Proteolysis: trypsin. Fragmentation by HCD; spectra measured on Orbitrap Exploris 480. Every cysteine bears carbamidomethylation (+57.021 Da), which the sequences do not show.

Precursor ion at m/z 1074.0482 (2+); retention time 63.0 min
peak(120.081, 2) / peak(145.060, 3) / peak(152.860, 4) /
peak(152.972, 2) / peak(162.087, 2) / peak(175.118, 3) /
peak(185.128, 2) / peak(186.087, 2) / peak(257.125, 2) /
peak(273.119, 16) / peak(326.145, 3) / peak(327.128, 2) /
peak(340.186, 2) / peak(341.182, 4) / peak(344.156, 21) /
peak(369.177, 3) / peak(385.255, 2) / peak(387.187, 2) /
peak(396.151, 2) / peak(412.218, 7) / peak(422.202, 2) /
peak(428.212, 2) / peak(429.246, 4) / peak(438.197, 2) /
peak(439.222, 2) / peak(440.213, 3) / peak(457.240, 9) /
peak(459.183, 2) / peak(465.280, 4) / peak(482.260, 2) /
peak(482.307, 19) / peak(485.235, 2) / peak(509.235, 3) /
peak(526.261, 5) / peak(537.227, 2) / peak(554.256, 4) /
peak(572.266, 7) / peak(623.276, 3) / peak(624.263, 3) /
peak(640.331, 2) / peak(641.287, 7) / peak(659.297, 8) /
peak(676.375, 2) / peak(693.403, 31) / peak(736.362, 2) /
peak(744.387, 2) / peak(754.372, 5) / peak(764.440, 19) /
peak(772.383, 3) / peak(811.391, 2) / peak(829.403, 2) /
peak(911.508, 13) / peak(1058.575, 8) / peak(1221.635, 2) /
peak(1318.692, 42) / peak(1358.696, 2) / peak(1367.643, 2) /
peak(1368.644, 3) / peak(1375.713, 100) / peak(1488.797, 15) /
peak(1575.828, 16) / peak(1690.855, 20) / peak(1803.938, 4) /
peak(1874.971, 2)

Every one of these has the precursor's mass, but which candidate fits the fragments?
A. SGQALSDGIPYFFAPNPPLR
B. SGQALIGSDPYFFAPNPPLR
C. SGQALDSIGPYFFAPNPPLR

Which one? C, SGQALDSIGPYFFAPNPPLR.

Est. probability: 0.99
Peak annotations: 120.081 F immonium, 145.060 b2, 175.118 y1, 185.128 internal AL, 186.087 internal GQ, 257.125 internal GQA, 273.119 b3, 326.145 b4-H2O, 327.128 b4-NH3, 344.156 b4, 385.255 y3, 387.187 internal ALDS, 428.212 internal QALD, 429.246 a5, 440.213 b5-NH3, 457.240 b5, 465.280 y4-NH3, 482.307 y4, 554.256 b6-H2O, 572.266 b6, 641.287 b7-H2O, 659.297 b7, 676.375 y6-NH3, 693.403 y6, 744.387 a8, 754.372 b8-H2O, 764.440 y7, 772.383 b8, 811.391 b9-H2O, 829.403 b9, 911.508 y8, 1058.575 y9, 1221.635 y10, 1318.692 y11, 1358.696 y12-NH3, 1375.713 y12, 1488.797 y13, 1575.828 y14, 1690.855 y15, 1803.938 y16, 1874.971 y17